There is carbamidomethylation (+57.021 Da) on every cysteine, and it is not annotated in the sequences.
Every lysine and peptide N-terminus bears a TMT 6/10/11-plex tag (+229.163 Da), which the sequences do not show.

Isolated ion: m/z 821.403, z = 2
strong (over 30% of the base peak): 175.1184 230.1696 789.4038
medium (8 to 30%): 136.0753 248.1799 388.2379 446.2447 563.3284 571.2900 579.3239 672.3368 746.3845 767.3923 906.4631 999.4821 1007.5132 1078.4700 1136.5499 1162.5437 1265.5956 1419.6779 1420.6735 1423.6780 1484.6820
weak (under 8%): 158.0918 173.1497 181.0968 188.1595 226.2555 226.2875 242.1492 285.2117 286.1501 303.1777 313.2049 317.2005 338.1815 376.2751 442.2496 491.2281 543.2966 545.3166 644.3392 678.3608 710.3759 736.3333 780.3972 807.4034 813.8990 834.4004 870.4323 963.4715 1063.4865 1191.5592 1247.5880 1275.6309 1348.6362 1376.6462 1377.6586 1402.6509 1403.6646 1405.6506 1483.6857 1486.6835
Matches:
1) M(ox)EETPTEYLQR, confident
Modified residues: oxidation on M1 | Molecular formula: C67[13C]4H113N16[15N]O25S | Theoretical neutral mass: 1640.7919 Da | Explained intensity: 54% | Backbone bonds with an ion: 7 of 10 | From protein: ATP-binding cassette sub-family F member 1 (ABCF1, Q8NE71) | Species: Homo sapiens | Precursor neutral mass: 1640.791 Da | Residues whose order the peaks leave open: P5-E7, Y8-L9
Ion assignments: 136.0753 imm. Y, 158.0918 y1-NH3, 175.1184 y1, 230.1696 whole tag, 286.1501 y2-NH3, 303.1777 y2, 442.2496 b2-CH4SO, 571.2900 b3-CH4SO, 579.3239 y4, 672.3368 b4-CH4SO, 736.3333 b4, 789.4038 prec-CH4SO^2+, 870.4323 b6-CH4SO, 906.4631 y7, 999.4821 b7-CH4SO, 1007.5132 y8, 1063.4865 b7, 1136.5499 y9, 1162.5437 b8-CH4SO, 1247.5880 y10-H2O, 1265.5956 y10, 1275.6309 b9-CH4SO

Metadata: organism=Homo sapiens. Recorded for this sample: strain: SaOS-2; material: osteosarcoma cells; tmt mix: MST4 overexpression and empty vector control, three replicates each. The protease here was trypsin. Run on Orbitrap Fusion, fragmented with HCD.